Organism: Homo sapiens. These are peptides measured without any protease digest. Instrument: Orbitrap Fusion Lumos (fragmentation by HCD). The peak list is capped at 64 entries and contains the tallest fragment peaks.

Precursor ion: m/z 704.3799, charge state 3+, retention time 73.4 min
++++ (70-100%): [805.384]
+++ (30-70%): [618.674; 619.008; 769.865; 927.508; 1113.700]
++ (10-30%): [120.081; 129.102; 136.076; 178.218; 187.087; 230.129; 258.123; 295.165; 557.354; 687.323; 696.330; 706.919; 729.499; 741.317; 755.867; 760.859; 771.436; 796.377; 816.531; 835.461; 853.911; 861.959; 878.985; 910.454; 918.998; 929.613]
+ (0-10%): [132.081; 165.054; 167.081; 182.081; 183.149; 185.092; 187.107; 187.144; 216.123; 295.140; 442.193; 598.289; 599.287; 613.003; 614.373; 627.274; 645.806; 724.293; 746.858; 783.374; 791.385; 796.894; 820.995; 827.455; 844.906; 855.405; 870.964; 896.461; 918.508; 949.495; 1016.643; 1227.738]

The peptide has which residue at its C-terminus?
L/I, that is, leucine or isoleucine.

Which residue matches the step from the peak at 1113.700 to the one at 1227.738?
The spacing comes out at 114.038. That corresponds to asparagine (N), residue mass 114.043.

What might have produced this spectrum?
AWPSQEGQNPSLSSIRKLI
Certainty: high
Not ruled out: none found

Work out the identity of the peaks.
y3²⁺ +KLI 187.144
y6 +SIR 729.499
y7 +S 816.531
y8 +L 929.613
y9 +S 1016.643
y10 +P 1113.700
y10²⁺ 557.354
y11 +N 1227.738
y11²⁺ 614.373
y13²⁺ +GQ 706.919
y14²⁺ +E 771.436
y15²⁺ +Q 835.461
y16²⁺ +S 878.985
y17²⁺ +P 927.508
y17³⁺ 618.674
b2 +AW 258.123
y17-H2O²⁺ 918.508
y17-NH3²⁺ 918.998
a2 230.129
internal PSQE 442.193
internal PSQEGQ 627.274
y17³⁺ 13C 619.008